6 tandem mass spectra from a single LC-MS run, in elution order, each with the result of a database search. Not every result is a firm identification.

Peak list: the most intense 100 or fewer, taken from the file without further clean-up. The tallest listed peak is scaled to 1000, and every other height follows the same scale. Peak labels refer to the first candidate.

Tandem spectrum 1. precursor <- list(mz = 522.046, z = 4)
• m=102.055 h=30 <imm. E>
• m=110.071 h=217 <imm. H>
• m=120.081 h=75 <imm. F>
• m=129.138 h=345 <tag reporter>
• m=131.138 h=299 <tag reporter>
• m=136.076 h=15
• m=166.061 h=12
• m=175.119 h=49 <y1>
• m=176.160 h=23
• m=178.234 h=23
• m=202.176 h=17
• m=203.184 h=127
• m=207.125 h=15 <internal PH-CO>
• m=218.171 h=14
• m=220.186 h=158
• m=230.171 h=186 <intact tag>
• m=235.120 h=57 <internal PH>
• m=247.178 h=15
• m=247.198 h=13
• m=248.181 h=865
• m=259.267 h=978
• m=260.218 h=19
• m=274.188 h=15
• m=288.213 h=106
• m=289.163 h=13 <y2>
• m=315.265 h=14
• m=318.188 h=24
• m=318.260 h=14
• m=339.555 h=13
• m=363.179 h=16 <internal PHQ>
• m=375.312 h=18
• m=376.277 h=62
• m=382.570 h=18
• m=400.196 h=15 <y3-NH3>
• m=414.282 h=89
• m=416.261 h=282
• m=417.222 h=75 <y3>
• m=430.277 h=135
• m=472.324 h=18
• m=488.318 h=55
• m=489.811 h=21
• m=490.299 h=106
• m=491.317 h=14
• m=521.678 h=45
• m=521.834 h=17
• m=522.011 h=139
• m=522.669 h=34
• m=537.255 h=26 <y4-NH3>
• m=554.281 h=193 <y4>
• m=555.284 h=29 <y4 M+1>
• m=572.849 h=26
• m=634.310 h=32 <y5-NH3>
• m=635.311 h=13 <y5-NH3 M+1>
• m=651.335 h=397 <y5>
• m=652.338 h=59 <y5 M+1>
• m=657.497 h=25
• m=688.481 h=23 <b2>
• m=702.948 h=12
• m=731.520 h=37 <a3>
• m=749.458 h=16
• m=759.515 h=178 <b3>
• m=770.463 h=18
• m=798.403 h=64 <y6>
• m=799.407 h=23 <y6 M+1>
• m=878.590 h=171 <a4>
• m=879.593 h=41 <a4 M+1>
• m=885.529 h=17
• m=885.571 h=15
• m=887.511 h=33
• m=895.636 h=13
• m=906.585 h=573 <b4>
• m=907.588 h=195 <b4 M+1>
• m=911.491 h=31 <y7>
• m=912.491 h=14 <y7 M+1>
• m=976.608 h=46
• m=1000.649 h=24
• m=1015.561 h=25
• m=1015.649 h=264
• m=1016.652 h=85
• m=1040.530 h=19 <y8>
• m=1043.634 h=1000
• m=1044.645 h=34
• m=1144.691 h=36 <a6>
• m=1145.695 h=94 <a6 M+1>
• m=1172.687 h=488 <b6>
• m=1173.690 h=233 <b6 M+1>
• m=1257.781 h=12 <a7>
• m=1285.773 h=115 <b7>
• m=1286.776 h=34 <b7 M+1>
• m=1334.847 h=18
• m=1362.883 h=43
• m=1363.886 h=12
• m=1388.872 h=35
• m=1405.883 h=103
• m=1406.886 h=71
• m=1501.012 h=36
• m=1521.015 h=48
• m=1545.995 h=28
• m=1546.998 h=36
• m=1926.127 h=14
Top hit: [TMT6plex]-K[TMT6plex]TAFHELFPHQNR at M+2 (99%)
Intensity explained: 45%

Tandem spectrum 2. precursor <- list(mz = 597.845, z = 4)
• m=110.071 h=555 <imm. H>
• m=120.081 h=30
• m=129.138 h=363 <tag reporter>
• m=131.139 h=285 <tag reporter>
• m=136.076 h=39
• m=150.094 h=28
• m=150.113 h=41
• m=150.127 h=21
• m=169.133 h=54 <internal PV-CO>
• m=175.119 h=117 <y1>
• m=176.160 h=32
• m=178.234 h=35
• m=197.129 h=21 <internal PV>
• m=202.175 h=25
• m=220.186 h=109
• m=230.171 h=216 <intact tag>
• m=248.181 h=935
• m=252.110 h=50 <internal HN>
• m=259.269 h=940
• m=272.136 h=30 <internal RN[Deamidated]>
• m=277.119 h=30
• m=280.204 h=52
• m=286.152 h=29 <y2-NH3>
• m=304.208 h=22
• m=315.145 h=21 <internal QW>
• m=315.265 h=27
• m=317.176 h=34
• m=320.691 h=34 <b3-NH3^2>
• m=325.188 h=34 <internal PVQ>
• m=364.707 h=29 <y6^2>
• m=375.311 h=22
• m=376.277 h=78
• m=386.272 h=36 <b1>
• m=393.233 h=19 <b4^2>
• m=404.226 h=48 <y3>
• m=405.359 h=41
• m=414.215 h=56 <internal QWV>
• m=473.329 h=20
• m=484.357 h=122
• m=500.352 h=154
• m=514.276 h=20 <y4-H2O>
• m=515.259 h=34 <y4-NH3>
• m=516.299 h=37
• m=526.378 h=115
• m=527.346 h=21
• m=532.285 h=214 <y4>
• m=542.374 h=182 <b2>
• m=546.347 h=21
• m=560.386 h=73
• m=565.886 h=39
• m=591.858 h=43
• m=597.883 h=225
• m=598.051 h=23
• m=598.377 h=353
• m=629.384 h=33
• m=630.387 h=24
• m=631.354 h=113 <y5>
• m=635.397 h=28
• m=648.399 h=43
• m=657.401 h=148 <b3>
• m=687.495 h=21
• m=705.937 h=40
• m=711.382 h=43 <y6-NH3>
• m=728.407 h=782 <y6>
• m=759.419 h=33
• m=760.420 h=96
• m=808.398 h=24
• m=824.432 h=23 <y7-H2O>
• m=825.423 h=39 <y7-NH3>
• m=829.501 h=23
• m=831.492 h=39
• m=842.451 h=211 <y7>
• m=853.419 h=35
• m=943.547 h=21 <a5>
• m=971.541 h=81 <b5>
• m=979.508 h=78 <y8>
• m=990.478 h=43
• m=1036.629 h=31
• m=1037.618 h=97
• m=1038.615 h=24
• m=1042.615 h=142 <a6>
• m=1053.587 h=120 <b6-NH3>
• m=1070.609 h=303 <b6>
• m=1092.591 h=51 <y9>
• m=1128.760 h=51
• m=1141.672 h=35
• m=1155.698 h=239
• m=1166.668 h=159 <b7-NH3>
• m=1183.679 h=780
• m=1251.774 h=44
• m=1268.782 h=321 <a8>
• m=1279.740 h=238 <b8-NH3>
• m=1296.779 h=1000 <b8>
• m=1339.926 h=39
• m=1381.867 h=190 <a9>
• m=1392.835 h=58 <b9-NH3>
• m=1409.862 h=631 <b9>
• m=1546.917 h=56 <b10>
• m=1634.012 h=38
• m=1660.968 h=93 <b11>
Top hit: [TMT6plex]-RRN[Deamidated]QWVIIIHNPVQTQR (40%); alternatively [TMT6plex]-R[Deamidated]RNQWVIIIHNPVQTQR (40%); alternatively [TMT6plex]-RR[Deamidated]NQWVIIIHNPVQTQR (15%)

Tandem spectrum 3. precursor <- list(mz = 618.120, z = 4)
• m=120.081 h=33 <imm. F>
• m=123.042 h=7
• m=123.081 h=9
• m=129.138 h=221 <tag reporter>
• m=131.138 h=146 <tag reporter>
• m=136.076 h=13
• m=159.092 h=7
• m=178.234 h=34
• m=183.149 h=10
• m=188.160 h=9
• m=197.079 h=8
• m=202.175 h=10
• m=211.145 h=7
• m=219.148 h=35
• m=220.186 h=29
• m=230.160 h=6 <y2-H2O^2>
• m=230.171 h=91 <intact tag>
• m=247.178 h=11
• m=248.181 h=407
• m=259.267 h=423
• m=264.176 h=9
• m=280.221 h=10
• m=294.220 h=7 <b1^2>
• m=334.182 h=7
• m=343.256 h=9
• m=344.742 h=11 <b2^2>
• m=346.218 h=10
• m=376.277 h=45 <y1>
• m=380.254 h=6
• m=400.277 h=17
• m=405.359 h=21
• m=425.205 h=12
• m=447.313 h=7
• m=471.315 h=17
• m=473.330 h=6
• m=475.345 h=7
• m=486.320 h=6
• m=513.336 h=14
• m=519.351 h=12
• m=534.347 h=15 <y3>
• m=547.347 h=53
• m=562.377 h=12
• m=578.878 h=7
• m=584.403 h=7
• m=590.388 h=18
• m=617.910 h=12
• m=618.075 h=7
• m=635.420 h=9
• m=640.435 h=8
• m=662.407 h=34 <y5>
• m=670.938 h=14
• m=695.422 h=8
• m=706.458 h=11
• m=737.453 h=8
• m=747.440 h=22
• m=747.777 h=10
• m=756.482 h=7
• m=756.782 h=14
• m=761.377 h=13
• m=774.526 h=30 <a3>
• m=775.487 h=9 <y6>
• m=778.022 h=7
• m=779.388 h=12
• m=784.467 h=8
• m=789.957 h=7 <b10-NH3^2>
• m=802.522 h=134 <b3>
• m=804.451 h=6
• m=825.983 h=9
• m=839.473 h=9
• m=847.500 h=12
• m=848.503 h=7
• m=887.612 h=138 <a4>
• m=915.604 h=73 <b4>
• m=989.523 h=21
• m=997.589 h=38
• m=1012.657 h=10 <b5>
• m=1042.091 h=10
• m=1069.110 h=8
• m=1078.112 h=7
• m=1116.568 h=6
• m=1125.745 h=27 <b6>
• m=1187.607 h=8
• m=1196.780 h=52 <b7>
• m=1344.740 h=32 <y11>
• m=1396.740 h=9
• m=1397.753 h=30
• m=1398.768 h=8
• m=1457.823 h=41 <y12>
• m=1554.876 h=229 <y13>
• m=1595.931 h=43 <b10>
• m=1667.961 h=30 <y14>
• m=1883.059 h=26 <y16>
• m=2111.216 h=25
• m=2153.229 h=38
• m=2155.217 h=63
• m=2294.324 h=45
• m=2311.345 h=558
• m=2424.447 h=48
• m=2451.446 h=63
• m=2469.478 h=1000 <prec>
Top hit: [TMT6plex]-K[TMT6plex]TNLPLAFETVIGAGTK[TMT6plex] + a sodium ion in place of a proton (+21.982 Da) (site open) (90%)

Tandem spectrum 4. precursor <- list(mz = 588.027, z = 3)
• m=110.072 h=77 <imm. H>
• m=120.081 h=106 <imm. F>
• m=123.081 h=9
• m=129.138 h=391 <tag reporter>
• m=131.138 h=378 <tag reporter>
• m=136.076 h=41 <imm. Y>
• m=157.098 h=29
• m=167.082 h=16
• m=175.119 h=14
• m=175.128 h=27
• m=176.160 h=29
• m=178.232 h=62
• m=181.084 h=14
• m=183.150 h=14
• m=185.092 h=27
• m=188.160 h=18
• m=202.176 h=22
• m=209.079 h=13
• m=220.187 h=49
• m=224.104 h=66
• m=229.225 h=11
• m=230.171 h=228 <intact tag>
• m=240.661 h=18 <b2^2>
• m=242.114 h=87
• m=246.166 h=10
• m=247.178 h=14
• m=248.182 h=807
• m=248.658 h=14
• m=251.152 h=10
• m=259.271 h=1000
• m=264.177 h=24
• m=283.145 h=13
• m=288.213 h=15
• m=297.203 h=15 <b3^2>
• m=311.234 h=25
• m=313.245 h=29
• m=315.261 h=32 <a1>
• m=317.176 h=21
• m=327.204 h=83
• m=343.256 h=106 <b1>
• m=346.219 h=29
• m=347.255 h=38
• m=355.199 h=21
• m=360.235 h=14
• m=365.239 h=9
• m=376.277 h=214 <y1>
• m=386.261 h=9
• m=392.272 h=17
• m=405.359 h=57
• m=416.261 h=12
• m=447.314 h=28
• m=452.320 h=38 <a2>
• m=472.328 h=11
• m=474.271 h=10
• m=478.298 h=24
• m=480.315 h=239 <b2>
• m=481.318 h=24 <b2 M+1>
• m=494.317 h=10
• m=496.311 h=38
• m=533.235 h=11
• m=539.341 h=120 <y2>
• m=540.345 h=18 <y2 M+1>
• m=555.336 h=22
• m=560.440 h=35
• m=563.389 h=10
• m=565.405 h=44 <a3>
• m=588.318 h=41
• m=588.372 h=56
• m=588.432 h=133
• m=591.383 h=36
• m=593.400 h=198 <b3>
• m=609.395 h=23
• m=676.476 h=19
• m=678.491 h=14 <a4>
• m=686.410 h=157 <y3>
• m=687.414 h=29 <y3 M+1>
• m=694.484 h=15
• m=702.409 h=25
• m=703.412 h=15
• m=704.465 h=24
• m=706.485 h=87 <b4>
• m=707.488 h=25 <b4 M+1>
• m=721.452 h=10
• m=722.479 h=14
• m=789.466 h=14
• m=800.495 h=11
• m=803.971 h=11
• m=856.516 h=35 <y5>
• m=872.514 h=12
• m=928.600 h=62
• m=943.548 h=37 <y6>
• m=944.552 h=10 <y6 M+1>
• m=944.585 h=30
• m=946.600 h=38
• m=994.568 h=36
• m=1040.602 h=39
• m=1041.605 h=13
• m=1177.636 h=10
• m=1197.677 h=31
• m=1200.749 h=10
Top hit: [TMT6plex]-LHLIP[Oxidation]SGIFYK[TMT6plex] (40%); alternatively [TMT6plex]-LH[Oxidation]LIPSGIFYK[TMT6plex] (20%); alternatively something else (40%)

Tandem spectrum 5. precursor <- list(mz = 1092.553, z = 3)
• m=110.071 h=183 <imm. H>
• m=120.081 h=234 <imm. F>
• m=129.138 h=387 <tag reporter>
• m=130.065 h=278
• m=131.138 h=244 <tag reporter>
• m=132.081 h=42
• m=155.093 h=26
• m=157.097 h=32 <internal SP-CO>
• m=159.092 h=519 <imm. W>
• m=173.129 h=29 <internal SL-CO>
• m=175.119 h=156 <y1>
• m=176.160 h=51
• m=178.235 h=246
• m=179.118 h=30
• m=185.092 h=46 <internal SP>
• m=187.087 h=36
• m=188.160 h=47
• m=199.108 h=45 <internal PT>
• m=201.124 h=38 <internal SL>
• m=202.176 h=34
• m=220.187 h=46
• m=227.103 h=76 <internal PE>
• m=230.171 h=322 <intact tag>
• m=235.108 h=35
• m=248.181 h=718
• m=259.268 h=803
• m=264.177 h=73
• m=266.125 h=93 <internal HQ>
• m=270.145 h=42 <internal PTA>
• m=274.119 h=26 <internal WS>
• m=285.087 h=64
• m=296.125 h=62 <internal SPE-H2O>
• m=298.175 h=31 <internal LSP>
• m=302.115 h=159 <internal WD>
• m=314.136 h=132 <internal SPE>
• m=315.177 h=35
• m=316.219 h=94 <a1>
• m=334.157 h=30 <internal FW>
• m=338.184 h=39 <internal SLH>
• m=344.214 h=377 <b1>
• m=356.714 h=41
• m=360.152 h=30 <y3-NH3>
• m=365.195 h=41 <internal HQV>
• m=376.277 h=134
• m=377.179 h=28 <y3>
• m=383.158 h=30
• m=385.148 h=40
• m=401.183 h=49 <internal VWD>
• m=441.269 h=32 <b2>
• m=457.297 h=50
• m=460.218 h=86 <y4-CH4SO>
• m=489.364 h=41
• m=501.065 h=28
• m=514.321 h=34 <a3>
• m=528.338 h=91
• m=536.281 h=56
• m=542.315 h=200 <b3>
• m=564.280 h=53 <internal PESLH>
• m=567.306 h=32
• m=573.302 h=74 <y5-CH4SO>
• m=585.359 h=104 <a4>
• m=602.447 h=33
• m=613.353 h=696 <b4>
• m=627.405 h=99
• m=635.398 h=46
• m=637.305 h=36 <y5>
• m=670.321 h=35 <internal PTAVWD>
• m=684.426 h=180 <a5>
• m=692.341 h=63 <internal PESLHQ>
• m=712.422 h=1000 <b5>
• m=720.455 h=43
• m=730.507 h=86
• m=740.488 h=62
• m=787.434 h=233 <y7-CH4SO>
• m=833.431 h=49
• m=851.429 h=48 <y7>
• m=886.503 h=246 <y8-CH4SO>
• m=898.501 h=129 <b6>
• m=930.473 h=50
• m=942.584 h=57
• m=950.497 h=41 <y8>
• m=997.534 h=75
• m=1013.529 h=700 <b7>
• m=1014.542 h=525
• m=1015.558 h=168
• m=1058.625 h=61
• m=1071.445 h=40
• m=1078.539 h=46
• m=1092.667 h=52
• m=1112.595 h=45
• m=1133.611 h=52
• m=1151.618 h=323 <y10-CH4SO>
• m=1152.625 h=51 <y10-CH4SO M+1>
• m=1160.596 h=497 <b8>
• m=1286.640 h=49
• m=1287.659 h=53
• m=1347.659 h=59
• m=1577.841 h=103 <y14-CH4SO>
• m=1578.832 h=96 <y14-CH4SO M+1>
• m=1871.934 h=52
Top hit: [TMT6plex]-NPTAVWDFWSLSPESLHQVTILM[Oxidation]SDR at M+1 (98%)
Intensity explained: 64%

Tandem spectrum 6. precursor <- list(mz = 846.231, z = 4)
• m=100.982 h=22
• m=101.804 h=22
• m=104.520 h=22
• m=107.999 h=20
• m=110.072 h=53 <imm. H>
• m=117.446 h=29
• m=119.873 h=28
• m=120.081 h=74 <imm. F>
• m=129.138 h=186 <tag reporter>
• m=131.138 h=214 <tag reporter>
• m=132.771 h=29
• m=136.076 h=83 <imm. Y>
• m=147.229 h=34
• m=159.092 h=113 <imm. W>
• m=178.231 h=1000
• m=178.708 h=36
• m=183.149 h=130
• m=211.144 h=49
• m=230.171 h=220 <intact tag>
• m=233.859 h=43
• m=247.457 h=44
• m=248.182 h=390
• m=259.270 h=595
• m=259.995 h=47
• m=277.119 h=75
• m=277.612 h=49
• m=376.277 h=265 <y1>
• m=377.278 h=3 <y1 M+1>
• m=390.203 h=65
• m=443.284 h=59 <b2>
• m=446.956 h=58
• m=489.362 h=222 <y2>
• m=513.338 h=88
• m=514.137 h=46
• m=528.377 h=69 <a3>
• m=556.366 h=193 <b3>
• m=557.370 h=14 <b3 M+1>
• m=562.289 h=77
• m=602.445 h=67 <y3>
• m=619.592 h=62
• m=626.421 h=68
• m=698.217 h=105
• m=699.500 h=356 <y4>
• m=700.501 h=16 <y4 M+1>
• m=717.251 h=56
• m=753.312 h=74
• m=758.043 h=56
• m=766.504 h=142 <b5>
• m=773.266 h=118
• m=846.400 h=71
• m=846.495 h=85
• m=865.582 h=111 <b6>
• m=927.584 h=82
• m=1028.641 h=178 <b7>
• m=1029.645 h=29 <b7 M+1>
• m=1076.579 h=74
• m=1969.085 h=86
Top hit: [TMT6plex]-VNIPLVYWATEDPLHTQNFTIPLIK[TMT6plex] at M+1 (80%); alternatively [TMT6plex]-VNIPLVYWATEDPLHTQN[Deamidated]FTIPLIK[TMT6plex] (5%)

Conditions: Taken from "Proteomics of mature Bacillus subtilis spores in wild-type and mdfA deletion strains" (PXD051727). The sample comes from Bacillus subtilis PY79. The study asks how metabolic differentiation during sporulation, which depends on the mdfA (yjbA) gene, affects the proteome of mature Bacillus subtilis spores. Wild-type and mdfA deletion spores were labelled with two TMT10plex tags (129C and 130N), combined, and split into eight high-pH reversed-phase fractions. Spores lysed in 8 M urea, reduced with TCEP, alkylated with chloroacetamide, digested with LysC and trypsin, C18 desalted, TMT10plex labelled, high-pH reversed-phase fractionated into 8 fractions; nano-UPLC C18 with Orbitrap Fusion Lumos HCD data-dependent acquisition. The sample: strain: PY79; material: mature spores; extract: high pH reversed-phase peptide fraction; fraction: 8. The proteins had been digested by trypsin.